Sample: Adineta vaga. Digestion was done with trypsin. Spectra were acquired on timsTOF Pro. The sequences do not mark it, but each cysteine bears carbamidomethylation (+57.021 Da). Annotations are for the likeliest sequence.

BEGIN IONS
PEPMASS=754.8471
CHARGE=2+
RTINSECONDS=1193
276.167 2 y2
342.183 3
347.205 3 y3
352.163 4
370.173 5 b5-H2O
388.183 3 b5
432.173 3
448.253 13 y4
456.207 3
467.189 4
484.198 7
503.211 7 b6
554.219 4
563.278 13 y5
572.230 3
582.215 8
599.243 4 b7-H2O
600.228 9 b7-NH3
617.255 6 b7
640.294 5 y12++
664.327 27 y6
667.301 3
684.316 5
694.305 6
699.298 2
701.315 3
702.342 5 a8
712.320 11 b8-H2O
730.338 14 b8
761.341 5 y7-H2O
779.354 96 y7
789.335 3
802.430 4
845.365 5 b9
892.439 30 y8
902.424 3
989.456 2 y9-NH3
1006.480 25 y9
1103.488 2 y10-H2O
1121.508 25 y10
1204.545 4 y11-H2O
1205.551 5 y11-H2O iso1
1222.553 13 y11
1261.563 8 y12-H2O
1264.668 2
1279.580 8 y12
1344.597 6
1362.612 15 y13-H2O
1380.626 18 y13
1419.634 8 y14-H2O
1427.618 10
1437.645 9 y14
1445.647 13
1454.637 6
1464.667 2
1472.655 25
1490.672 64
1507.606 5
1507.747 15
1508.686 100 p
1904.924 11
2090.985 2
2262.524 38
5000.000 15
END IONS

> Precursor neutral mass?
With 1.00728 as the proton mass, (m/z − 1.00728) × 2 = 1507.680 Da.

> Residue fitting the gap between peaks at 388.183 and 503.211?
Gap 115.028: aspartate (D), residue mass 115.027.

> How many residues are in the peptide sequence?
Residues: 15.

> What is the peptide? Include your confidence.
AGTGTDNIDTDTATR
Chance of being right: 99%

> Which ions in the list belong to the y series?
y2, y3, y4, y5, y6, y7, y8, y9, y10, y11, y12, y13 and y14.

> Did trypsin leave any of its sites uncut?
Zero missed sites.